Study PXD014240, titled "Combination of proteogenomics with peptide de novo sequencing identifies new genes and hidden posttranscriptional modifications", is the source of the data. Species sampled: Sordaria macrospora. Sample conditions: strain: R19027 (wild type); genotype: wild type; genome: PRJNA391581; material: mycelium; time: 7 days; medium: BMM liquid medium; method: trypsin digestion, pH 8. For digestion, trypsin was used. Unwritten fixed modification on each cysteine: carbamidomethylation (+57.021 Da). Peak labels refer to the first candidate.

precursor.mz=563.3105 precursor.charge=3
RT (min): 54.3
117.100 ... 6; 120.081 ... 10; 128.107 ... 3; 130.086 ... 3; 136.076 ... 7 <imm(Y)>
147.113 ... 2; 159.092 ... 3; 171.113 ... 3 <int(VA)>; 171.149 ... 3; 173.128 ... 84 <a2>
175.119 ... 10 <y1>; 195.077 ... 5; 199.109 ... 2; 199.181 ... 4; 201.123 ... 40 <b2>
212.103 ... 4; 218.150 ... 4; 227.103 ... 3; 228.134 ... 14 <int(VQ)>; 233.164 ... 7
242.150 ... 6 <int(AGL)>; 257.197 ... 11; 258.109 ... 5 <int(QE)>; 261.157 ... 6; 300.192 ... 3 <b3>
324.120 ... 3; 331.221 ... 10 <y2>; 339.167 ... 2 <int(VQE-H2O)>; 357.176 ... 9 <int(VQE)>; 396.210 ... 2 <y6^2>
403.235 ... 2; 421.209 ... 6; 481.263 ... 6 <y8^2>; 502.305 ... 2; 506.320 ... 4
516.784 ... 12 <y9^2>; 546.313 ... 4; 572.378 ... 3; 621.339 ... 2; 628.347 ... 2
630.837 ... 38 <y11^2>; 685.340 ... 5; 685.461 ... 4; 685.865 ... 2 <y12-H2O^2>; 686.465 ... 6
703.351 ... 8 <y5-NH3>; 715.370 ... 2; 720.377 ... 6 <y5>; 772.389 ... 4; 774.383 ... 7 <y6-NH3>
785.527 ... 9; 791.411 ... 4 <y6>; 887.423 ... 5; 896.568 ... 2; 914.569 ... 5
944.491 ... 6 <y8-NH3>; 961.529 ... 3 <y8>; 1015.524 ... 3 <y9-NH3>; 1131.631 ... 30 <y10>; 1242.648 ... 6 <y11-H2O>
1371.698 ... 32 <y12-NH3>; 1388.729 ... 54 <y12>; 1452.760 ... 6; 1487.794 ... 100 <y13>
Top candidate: SIVQEVAGLAPYERR
How sure: near certain
Other candidates: n/a
Modifications: none; Monoisotopic mass: 1686.9053 Da; Precursor error: +2.6 ppm; Matched intensity: 77%; Backbone bonds with an ion: 10 of 14; From protein: 60S ribosomal protein L36 (SMACR_04580, A0A8S9A4U4); Position in protein: 44-58; Observed mass: 1686.910 Da; Order taken from the database: S1-I2, G8-L9, P11-E13